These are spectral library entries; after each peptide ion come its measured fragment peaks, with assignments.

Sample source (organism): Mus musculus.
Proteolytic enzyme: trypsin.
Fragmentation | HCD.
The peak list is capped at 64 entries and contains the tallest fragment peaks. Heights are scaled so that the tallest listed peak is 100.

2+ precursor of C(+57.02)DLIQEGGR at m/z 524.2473
- 74.0608 [9.1]
- 84.0451 [15.7] [imm. E-H2O]
- 84.0814 [39.2]
- 86.0970 [91.1] [imm. L/I]
- 101.0713 [13.1] [imm. Q]
- 102.0552 [12.0] [imm. E]
- 110.0716 [48.1]
- 112.0762 [15.2]
- 120.0810 [33.2]
- 123.1168 [10.7]
- 125.0712 [6.4]
- 127.0870 [7.1]
- 129.1024 [100.0]
- 130.0864 [22.2]
- 133.0432 [14.2] [a(1)]
- 136.0759 [45.2]
- 141.1026 [6.8]
- 143.1178 [10.9]
- 147.1127 [30.2]
- 155.0820 [6.8]
- 157.0611 [6.5]
- 157.0968 [7.7]
- 158.0922 [7.8] [y(1)-NH3]
- 169.0971 [8.4]
- 171.1132 [9.6]
- 173.1288 [10.6]
- 175.1194 [53.4] [y(1)]
- 183.1127 [8.0]
- 183.1492 [11.1]
- 185.0558 [8.4]
- 197.1284 [28.0]
- 199.1805 [6.2]
- 201.1232 [13.5]
- 202.1068 [22.8]
- 211.1446 [12.8]
- 215.1391 [10.3]
- 216.3165 [8.6]
- 230.0591 [8.2]
- 233.1283 [15.8]
- 261.1241 [8.0]
- 276.0650 [40.0] [b(2)]
- 289.1621 [10.8] [y(3)]
- 324.2173 [21.3]
- 380.2135 [9.9]
- 389.1478 [30.7] [b(3)]
- 391.1942 [7.1]
- 402.2101 [7.6]
- 414.7248 [9.3]
- 418.2040 [12.0] [y(4)]
- 440.2516 [19.4]
- 506.2203 [8.8]
- 515.2560 [13.4]
- 515.7508 [7.0]
- 529.2331 [8.2] [y(5)-NH3]
- 546.2632 [42.0] [y(5)]
- 568.3445 [7.3]
- 603.3339 [8.9]
- 659.3470 [21.5] [y(6)]
- 686.8488 [8.5]
- 731.3849 [6.5]
- 759.4119 [7.2]
- 772.4299 [11.7] [y(7)]
- 779.3677 [6.5]
- 828.4116 [6.2]
Reliability: secure

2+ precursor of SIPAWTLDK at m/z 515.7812
- 72.0814 [46.4]
- 81.0703 [14.9]
- 84.0448 [10.2]
- 84.0812 [32.0] [imm. K-NH3]
- 86.0969 [100.0] [imm. L/I]
- 101.0713 [10.0]
- 102.0550 [9.3]
- 102.0915 [17.1]
- 110.0714 [18.0]
- 114.0912 [7.0]
- 120.0808 [36.3]
- 123.1168 [76.4]
- 128.1068 [10.9]
- 129.1022 [37.6] [y(1)-H2O]
- 130.0863 [20.6] [y(1)-NH3]
- 136.0756 [17.6]
- 141.0655 [9.0]
- 141.1020 [11.6]
- 143.0939 [25.9]
- 143.1173 [8.7]
- 145.0495 [11.0]
- 147.1125 [29.1] [y(1)]
- 159.0913 [11.1] [imm. W]
- 166.1585 [8.9]
- 169.0968 [13.9]
- 173.1283 [62.6] [a(2)]
- 175.1188 [23.7]
- 184.1330 [19.5]
- 184.1685 [6.8]
- 185.1646 [36.0]
- 187.1440 [12.1]
- 193.1383 [12.0]
- 197.1281 [9.2]
- 201.1230 [21.4] [b(2)]
- 202.1070 [99.6]
- 213.1596 [12.2]
- 215.1385 [8.9]
- 244.1644 [8.7]
- 245.1507 [11.2]
- 246.1311 [7.0]
- 255.1719 [6.5]
- 261.1553 [16.2]
- 284.1860 [25.4]
- 284.5162 [7.1]
- 284.6827 [46.8]
- 288.2022 [8.1]
- 311.1702 [8.2]
- 324.2154 [6.7]
- 325.7214 [12.2]
- 334.7270 [9.1]
- 384.7353 [12.6]
- 385.2282 [6.9]
- 401.7288 [6.6]
- 415.7233 [35.0] [y(7)^2]
- 426.2738 [10.8]
- 485.2872 [22.7]
- 526.3231 [6.8]
- 560.3383 [10.7]
- 613.8542 [6.7]
- 662.3502 [10.5] [y(5)]
- 733.3813 [9.2] [y(6)]
- 802.4518 [7.5]
- 819.4456 [7.5]
- 830.4419 [12.1] [y(7)]
Reliability: secure

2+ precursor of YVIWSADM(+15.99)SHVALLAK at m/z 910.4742
- 129.1025 [50.0] [y(1)-H2O]
- 130.0865 [30.4] [y(1)-NH3]
- 136.0757 [61.7] [imm. Y]
- 147.1126 [29.0] [y(1)]
- 159.0911 [39.9] [imm. W]
- 169.1329 [16.0]
- 175.1210 [32.8]
- 185.0909 [20.7]
- 202.1067 [16.1]
- 203.1020 [22.4]
- 215.9324 [41.7]
- 218.1511 [29.5] [y(2)]
- 235.1439 [64.0] [a(2)]
- 242.1130 [39.8]
- 258.1441 [15.9]
- 260.1230 [24.8]
- 263.1389 [100.0] [b(2)]
- 272.1727 [15.6]
- 331.1959 [33.0]
- 359.1946 [29.7]
- 376.2237 [32.6] [b(3)]
- 515.3539 [16.9] [y(5)]
- 611.2892 [16.8]
- 629.8232 [16.6] [y(12)^2]
- 722.8649 [27.6] [y(13)^2]
- 776.6395 [16.3]
- 779.4142 [26.2] [y(14)^2]
- 779.8236 [17.1]
- 840.3685 [17.6]
- 847.3888 [17.6]
- 862.4169 [16.4]
- 882.4476 [17.3]
- 892.4287 [54.5]
- 901.4344 [36.5]
- 901.9352 [46.0]
- 902.4682 [67.1]
- 954.4465 [17.7]
- 963.4485 [17.1]
- 969.4578 [19.1]
- 1024.4823 [17.7]
- 1026.9753 [24.8]
- 1052.4945 [21.8]
- 1083.5240 [32.5]
- 1100.5630 [16.7] [y(10)]
- 1113.5377 [76.4]
- 1114.5380 [81.4]
- 1116.5127 [16.3]
- 1133.0393 [24.3]
- 1133.5560 [45.6]
- 1170.5880 [20.9]
- 1171.5909 [23.2] [y(11)]
- 1194.6277 [28.4]
- 1207.5267 [17.6]
- 1212.5806 [16.6]
- 1213.6105 [27.8]
- 1258.6456 [50.3] [y(12)]
- 1260.6321 [16.6]
- 1283.6265 [19.8]
- 1380.7028 [15.5]
- 1381.6959 [16.7]
- 1444.6987 [22.7] [y(13)]
- 1445.6997 [25.8] [y(13) M+1]
- 1492.6261 [25.9]
- 1605.7223 [30.9]
Reliability: secure

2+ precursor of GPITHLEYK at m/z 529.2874
- 74.0607 [9.3] [imm. T]
- 84.0450 [10.8] [imm. E-H2O]
- 84.0814 [29.3] [imm. K-NH3]
- 86.0970 [52.9] [imm. L/I]
- 101.0713 [7.5]
- 102.0553 [9.5] [imm. E]
- 110.0716 [24.3] [imm. H]
- 120.0810 [13.4]
- 127.0868 [24.8] [a(2)]
- 129.1024 [100.0] [y(1)-H2O]
- 130.0865 [25.6] [y(1)-NH3]
- 133.0433 [12.6]
- 136.0758 [50.7] [imm. Y]
- 147.1129 [53.5] [y(1)]
- 155.0815 [37.0] [b(2)]
- 159.0913 [5.3]
- 173.0929 [6.2]
- 173.1280 [4.1]
- 175.1192 [20.1]
- 183.1122 [4.4]
- 183.1488 [6.0]
- 186.1240 [10.2]
- 187.1442 [13.7]
- 199.1805 [4.1]
- 200.1389 [4.1]
- 201.1236 [13.3]
- 210.0251 [13.9]
- 211.1441 [4.0]
- 212.1031 [7.1]
- 215.1386 [10.0]
- 216.7606 [4.2]
- 226.1550 [7.1]
- 227.1388 [12.3]
- 228.1345 [4.3]
- 239.1133 [5.2]
- 240.1697 [4.2] [a(3)]
- 244.1654 [40.5]
- 247.1065 [5.8]
- 251.1495 [4.2]
- 255.1337 [7.0]
- 260.1964 [10.1]
- 265.1188 [10.4]
- 268.1647 [4.0] [b(3)]
- 293.1127 [4.9]
- 310.1773 [12.2] [y(2)]
- 335.1503 [4.9]
- 352.1996 [5.8] [internal ITH]
- 371.1763 [8.8]
- 408.1388 [4.4]
- 472.2102 [5.8]
- 481.2428 [4.8] [internal THLE]
- 484.2624 [9.0]
- 500.7767 [3.8] [y(8)^2]
- 512.2878 [6.3]
- 520.3065 [13.8]
- 520.7916 [6.6]
- 552.2971 [4.0] [y(4)]
- 599.3860 [6.0]
- 658.2873 [5.0]
- 689.3629 [5.8] [y(5)]
- 743.4469 [15.0]
- 786.3422 [4.2]
- 790.4097 [11.7] [y(6)]
- 791.4030 [4.5]
Reliability: secure